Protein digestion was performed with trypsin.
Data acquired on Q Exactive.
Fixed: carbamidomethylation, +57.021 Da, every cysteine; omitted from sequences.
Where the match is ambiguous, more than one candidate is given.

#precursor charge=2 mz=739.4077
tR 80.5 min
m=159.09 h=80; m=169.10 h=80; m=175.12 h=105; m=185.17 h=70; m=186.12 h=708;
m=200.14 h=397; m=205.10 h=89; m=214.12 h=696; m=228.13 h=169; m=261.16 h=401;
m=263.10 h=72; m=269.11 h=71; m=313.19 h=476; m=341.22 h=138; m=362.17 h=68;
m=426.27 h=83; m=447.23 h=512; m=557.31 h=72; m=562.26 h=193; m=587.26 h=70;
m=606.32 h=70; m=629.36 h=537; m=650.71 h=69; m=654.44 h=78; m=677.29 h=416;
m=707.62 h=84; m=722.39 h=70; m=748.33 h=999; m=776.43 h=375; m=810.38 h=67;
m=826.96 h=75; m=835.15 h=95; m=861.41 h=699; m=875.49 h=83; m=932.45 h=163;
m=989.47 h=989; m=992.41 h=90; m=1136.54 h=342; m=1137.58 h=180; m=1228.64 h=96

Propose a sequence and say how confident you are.
NLLDFVFPSALNK (0.99)

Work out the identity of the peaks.
- y2, 261.16
- y6, 629.36
- y7, 776.43
- y8, 875.49
- b2, 228.13
- b3, 341.22
- a2, 200.14
- int. DFV, 362.17
Probable second peptide in the scan: NVVLMSSNYAFGALADDWGGK [z=3] - b2 214.12, b3 313.19, b4 426.27, y4 447.23, b5 557.31, y5 562.26, y6 677.29, y7 748.33, y8 861.41, y9 932.45, y10 989.47, y11 1136.54